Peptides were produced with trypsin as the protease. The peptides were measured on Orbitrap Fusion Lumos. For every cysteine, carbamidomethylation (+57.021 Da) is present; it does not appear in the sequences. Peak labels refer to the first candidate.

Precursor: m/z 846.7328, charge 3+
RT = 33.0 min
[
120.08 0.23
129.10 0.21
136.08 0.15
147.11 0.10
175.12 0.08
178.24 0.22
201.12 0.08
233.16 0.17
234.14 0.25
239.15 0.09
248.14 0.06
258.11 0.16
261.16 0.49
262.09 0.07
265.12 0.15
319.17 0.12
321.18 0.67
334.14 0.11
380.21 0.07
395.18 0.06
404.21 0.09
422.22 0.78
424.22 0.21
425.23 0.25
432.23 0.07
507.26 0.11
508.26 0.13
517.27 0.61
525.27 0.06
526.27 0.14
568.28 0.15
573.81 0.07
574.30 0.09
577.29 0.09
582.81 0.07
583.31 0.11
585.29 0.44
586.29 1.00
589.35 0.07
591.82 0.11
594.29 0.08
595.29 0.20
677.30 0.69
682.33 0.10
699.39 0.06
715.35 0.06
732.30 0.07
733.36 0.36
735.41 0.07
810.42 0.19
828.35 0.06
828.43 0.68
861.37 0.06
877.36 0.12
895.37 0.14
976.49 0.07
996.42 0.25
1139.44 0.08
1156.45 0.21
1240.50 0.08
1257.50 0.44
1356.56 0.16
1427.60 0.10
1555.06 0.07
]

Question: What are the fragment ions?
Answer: y1 = 175.12, y3 = 319.17, y5 = 517.27, y6 = 677.30, y7 = 895.37, y8 = 996.42, y9 = 1156.45, y10 = 1257.50, y11 = 1356.56, y12 = 1427.60, b6 = 735.41, b7(2+) = 432.23, b10(2+) = 591.82, y7-H2O = 877.36, b2-H2O = 239.15, b2-H2O(2+) = 120.08, b5-NH3 = 589.35, b10-H2O(2+) = 582.81

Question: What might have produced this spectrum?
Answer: QKHLVEQFTAVTCTW(diox)CPTGSR
Confidence: probable